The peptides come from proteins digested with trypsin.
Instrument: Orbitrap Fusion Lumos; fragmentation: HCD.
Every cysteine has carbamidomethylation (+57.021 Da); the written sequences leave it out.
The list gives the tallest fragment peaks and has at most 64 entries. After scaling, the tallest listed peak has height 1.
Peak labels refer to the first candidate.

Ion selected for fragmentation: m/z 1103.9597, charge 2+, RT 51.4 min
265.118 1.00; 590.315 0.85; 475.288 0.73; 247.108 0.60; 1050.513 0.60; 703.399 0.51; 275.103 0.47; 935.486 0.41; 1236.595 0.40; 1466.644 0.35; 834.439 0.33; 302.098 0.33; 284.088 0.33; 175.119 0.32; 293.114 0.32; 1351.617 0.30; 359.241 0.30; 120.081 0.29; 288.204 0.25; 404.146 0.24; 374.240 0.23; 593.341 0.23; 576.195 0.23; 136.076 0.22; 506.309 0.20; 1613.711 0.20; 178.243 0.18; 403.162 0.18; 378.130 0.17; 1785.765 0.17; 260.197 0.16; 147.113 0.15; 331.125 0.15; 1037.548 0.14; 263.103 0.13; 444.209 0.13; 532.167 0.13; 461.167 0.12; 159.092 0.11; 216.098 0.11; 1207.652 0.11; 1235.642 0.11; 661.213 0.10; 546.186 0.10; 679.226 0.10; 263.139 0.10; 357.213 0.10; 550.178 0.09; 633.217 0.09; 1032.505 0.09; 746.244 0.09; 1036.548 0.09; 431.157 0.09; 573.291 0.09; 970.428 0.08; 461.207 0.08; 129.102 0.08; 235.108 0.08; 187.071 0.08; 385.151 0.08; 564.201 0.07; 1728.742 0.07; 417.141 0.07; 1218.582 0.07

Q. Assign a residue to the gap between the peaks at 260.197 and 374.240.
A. A difference of 114.043 is observed; it matches asparagine (N), residue mass 114.043.

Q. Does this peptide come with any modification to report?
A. None to report.

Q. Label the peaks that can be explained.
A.
147.113	y1 +K
260.197	y2 +I
374.240	y3 +N
475.288	y4 +T
590.315	y5 +D
703.399	y6 +I
834.439	y7 +M
935.486	y8 +T
1050.513	y9 +D
1236.595	y10 +W
1351.617	y11 +D
1466.644	y12 +D
1613.711	y13 +F
1728.742	y14 +D
1785.765	y15 +G
293.114	b2 +EY
129.102	y1-H2O
357.213	y3-NH3
573.291	y5-NH3
1032.505	y9-H2O
1218.582	y10-H2O
275.103	b2-H2O
404.146	b3-H2O
461.167	b4-H2O
576.195	b5-H2O
265.118	a2
187.071	internal-EG
216.098	internal-TN
235.108	internal-DF-CO
263.103	internal-DF
284.088	internal-EGD-H2O
302.098	internal-EGD
331.125	internal-DTN
378.130	internal-DFD
385.151	internal-WDT-H2O
403.162	internal-WDT
417.141	internal-DDW
444.209	internal-IDTN
461.207	internal-DTMI
532.167	internal-DDWD
120.081	immonium F
136.076	immonium Y
159.092	immonium W

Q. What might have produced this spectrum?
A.
1) EYEGDFDDWDTMIDTNIK - 0.99

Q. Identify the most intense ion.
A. Ion a2 is the peak at m/z 265.118: the first 2 residues (EY), charge 1+, minus CO.